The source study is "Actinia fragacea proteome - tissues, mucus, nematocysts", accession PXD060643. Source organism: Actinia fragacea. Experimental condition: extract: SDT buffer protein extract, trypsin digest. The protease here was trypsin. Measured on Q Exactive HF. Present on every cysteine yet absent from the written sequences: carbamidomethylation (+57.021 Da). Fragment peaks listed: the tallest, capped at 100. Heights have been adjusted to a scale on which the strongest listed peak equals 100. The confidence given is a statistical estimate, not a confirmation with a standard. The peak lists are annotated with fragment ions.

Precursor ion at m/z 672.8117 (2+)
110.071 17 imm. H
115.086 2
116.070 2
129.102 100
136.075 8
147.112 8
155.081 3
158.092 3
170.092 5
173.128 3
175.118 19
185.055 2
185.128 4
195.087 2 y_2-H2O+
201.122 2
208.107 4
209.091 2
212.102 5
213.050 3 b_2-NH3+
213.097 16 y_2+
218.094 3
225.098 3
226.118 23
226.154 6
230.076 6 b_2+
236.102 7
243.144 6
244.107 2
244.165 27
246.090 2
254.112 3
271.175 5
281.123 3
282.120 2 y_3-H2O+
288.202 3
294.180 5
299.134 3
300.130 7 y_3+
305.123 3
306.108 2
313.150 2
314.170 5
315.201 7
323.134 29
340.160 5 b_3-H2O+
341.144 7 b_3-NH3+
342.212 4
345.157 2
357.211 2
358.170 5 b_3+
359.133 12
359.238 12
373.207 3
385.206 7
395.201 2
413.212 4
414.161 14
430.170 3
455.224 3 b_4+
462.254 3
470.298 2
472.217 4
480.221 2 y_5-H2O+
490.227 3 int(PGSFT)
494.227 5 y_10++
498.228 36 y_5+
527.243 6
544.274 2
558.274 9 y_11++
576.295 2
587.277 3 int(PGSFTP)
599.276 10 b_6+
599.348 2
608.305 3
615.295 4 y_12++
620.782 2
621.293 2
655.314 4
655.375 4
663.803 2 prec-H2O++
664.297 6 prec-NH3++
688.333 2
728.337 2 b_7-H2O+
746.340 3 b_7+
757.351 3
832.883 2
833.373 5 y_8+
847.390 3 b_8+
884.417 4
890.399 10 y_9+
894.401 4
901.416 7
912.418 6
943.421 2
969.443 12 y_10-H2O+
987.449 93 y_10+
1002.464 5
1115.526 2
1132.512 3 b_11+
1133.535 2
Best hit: DNKPGSFTPTSHG
P(correct): 99%
Modified residues: none | Calculated mass: 1343.6106 Da | Precursor error: -1.3 ppm | Bonds covered: 10 of 12 | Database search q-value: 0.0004 | From protein: Uncharacterized protein LOC116294986 (LOC116294986, A0A6P8HTI4) | Neutral mass: 1343.609 Da | Specificity: one end was not made by the enzyme